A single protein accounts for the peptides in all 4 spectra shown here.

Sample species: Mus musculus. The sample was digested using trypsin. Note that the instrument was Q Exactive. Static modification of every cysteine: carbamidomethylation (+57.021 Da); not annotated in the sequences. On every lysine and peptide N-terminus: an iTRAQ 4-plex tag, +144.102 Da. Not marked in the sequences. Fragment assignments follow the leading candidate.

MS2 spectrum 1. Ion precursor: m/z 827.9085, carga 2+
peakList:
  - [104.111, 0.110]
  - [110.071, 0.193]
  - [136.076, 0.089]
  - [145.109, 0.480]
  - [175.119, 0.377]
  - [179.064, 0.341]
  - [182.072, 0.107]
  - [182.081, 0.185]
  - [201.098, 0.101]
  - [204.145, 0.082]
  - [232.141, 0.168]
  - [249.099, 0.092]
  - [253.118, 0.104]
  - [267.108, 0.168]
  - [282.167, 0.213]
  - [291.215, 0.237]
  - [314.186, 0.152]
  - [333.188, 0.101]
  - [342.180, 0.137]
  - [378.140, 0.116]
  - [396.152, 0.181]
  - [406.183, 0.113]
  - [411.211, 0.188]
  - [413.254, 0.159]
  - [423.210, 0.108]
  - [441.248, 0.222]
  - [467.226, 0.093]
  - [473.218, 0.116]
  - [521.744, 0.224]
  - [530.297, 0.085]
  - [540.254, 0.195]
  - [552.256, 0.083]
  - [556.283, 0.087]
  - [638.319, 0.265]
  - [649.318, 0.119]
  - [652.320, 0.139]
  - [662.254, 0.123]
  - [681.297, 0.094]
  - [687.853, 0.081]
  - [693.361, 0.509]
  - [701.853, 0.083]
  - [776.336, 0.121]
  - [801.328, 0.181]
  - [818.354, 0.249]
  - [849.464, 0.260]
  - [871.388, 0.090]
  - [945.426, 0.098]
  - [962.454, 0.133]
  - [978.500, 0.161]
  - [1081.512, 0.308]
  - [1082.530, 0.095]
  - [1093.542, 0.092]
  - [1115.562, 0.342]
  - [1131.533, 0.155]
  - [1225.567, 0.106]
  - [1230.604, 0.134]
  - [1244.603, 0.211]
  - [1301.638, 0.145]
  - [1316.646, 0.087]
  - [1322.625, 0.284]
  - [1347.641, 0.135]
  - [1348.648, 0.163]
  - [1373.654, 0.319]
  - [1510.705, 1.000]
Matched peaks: 110.071 H immonium, 136.076 Y immonium, 145.109 intact tag, 182.081 y1, 253.118 y2, 282.167 b1, 342.180 int(PPF), 378.140 int(EEH-H2O), 396.152 int(EEH), 411.211 b2, 423.210 int(HER), 441.248 int(PPFV), 473.218 b6-NH3^2, 521.744 b7-NH3^2, 540.254 b3, 552.256 int(EHER), 652.320 b9^2, 693.361 y6, 701.853 b10^2, 849.464 y7, 945.426 b6-NH3, 962.454 b6, 978.500 y8, 1115.562 y9, 1244.603 y10, 1373.654 y11
Peptide call: HEEHERPPFVAY
Certainty: 99%

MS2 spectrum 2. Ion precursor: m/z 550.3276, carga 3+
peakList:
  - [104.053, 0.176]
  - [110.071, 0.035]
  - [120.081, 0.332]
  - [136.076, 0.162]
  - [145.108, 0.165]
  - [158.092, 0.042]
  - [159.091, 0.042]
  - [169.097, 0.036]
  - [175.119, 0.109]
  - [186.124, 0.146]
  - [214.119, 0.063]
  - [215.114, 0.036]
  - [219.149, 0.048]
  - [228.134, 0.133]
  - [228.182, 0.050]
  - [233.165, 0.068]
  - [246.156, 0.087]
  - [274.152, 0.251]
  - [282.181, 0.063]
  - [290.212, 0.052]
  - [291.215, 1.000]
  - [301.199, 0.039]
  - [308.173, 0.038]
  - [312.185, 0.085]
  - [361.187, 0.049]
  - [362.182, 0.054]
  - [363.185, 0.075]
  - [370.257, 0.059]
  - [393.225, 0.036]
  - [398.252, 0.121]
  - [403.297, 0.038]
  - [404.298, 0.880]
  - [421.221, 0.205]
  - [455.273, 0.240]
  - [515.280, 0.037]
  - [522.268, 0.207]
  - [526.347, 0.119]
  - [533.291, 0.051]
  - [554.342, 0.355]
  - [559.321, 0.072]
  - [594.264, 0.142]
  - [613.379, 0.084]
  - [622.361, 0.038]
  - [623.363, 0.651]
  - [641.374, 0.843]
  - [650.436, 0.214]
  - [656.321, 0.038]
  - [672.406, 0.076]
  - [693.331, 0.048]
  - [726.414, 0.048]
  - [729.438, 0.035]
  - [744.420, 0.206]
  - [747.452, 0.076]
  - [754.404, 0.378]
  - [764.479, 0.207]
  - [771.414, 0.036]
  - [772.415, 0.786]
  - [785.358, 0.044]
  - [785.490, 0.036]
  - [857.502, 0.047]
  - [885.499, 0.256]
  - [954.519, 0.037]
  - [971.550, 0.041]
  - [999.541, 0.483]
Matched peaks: 104.053 M immonium, 120.081 F immonium, 145.108 intact tag, 186.124 int(NV-CO), 214.119 int(NV), 228.134 int(LN), 291.215 y1, 361.187 int(NVF), 370.257 a3, 398.252 b3, 404.298 y2, 455.273 b4, 526.347 a5, 554.342 b5, 613.379 a6, 623.363 b6-H2O, 641.374 b6, 650.436 y4, 744.420 a7, 747.452 y5-NH3, 754.404 b7-H2O, 764.479 y5, 772.415 b7, 857.502 a8, 885.499 b8, 971.550 a9, 999.541 b9
Peptide call: PGVGVSMLNVFLK
Certainty: 99%

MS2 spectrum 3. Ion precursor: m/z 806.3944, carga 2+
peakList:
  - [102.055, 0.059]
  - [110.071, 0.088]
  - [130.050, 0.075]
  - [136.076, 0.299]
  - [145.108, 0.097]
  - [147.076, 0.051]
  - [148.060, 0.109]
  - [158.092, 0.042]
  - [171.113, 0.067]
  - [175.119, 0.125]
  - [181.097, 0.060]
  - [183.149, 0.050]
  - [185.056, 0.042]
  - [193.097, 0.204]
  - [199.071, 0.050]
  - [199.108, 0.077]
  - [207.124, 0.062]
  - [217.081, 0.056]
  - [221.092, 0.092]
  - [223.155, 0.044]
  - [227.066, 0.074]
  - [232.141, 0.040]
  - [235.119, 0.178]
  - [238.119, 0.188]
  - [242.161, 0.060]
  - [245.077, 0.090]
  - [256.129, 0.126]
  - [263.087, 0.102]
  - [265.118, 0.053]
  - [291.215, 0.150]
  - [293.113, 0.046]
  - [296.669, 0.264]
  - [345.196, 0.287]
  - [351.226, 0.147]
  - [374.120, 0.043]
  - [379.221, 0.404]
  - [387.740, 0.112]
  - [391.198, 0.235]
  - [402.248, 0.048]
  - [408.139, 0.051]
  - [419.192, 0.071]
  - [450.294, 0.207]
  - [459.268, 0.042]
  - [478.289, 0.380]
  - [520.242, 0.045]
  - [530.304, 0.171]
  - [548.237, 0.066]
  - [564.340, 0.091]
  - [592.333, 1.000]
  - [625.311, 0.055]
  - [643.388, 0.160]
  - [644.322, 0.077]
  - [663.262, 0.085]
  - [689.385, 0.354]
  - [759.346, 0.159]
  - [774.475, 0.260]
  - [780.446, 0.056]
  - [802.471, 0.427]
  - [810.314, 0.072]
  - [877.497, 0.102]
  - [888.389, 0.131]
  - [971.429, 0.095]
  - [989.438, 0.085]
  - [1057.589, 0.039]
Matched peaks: 102.055 E immonium, 110.071 H immonium, 130.050 y1-H2O, 136.076 Y immonium, 145.108 intact tag, 148.060 y1, 171.113 int(PT-CO), 181.097 int(PT-H2O), 193.097 int(GY-CO), 199.108 int(PT), 221.092 int(GY), 238.119 int(PTG-H2O), 242.161 b1, 245.077 y2-H2O, 256.129 int(PTG), 263.087 y2, 265.118 int(YE-CO), 293.113 int(YE), 351.226 a2, 374.120 y3-H2O, 379.221 b2, 408.139 int(YED), 419.192 int(PTGY), 450.294 a3, 478.289 b3, 548.237 int(PTGYE), 564.340 a4, 592.333 b4, 663.262 int(PTGYED), 689.385 b5, 774.475 a6, 802.471 b6, 810.314 y7, 1057.589 b9
Peptide call: PHVNPLPTGYEDE
Certainty: 99%

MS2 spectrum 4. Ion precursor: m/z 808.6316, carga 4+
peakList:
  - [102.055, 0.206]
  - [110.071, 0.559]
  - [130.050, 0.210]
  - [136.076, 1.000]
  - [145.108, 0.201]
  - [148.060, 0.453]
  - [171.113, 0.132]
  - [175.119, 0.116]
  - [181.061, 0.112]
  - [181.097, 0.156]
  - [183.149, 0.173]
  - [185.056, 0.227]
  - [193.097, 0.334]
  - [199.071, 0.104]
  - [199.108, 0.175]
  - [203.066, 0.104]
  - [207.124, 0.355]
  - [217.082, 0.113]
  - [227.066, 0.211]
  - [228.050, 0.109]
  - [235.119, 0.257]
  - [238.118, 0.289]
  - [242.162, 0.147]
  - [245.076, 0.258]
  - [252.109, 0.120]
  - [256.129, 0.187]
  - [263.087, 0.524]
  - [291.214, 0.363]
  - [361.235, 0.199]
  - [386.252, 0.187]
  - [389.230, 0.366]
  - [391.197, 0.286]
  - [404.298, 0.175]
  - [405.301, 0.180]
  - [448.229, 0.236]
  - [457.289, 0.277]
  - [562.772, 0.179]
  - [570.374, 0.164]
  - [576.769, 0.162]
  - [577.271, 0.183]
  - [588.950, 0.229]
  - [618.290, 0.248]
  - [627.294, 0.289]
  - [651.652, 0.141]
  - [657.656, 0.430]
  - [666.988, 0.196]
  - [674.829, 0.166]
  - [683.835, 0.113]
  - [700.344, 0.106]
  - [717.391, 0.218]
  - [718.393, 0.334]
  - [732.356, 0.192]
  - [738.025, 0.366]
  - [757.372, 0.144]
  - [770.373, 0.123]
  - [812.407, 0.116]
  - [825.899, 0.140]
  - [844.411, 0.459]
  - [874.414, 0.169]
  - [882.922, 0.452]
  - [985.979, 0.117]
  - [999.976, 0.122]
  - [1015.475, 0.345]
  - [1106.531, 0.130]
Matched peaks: 102.055 E immonium, 110.071 H immonium, 130.050 y1-H2O, 136.076 Y immonium, 145.108 intact tag, 148.060 y1, 171.113 int(PT-CO), 181.097 int(PT-H2O), 199.108 int(PT), 207.124 int(PH-CO), 235.119 int(PH), 238.118 int(PTG-H2O), 242.162 b1, 245.076 y2-H2O, 252.109 int(NH), 256.129 int(PTG), 263.087 y2, 361.235 a2, 389.230 b2, 448.229 int(NPHV), 576.769 b9^2, 577.271 b9^2 isotope, 588.950 b14^3, 618.290 b10-H2O^2, 627.294 b10^2, 666.988 b16^3, 674.829 b11-H2O^2, 683.835 b11^2, 738.025 b18^3, 757.372 b12^2, 770.373 b19^3, 825.899 b13^2, 844.411 b6, 874.414 b14-NH3^2, 882.922 b14^2, 999.976 b16^2, 1015.475 b8, 1106.531 b18^2
Peptide call: PFPWGDGNHTLFHNPHVNPLPTGYEDE
Certainty: 99%

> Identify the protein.
Cytochrome c oxidase subunit 6A1, mitochondrial (Cox6a1, P43024).

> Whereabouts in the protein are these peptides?
PGVGVSMLNVFLK (50-62), HEEHERPPFVAY (65-76), PFPWGDGNHTLFHNPHVNPLPTGYEDE (85-111), PHVNPLPTGYEDE (99-111).

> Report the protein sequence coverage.
Together they cover 52 out of 111 residues (47%).